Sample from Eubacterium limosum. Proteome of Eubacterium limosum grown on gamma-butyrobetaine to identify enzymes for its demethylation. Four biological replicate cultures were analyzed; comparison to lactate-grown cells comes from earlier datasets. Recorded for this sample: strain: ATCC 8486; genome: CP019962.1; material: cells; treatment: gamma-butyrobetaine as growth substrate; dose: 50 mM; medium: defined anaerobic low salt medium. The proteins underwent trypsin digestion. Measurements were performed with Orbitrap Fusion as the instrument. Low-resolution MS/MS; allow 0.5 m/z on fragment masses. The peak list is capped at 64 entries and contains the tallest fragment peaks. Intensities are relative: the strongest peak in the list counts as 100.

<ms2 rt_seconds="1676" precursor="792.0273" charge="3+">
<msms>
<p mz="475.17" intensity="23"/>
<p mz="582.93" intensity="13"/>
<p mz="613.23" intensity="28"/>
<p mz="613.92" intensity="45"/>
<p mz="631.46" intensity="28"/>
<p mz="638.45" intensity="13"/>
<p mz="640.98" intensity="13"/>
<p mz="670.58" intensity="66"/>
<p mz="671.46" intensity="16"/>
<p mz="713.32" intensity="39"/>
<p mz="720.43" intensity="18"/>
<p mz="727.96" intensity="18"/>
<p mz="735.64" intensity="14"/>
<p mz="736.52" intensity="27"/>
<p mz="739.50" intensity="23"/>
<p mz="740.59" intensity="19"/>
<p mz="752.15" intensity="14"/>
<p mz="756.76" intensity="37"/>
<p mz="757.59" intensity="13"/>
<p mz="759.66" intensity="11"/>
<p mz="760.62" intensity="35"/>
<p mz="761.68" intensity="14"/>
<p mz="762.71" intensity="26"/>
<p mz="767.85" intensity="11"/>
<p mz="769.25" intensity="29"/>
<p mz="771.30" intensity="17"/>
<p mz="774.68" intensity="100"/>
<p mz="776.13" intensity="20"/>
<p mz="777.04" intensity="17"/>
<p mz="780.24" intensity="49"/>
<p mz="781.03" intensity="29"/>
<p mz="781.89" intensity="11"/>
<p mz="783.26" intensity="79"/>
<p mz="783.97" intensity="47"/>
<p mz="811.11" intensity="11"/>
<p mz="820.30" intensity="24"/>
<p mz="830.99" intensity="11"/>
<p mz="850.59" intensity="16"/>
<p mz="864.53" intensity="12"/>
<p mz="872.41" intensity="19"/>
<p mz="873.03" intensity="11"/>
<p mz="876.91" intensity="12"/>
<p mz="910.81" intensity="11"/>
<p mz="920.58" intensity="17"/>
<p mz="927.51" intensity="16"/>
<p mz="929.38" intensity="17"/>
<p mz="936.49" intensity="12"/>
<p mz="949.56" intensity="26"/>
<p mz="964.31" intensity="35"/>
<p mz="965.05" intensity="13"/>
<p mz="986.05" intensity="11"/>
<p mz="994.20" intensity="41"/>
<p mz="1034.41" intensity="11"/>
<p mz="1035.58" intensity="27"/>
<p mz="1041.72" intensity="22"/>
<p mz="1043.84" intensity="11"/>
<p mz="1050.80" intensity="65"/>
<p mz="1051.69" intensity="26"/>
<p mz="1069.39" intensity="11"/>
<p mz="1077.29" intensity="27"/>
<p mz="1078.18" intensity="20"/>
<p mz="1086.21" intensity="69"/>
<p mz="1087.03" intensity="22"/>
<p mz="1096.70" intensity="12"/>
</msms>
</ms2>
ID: HNLEEINVM[Oxidation]NEDGTMNELAGK
Chance of being right: 95%
Mods: oxidation on M9
Bonds covered: 12 of 20
Source protein: Valine--tRNA ligase (valS, A0A6N3GAX4)
Location: 291-311
Protein's organism: Eubacterium limosum
Observed mass: 2373.060 Da
Marked peaks: 582.93 y11++; 631.46 y6; 670.58 b11++; 713.32 y13++; 727.96 b12++; 736.52 b6; 756.76 b13++; 850.59 b7; 872.41 b15++; 920.58 y9; 949.56 b8; 994.20 b17++; 1035.58 y10; 1050.80 b18++; 1086.21 b19++; 1096.70 b9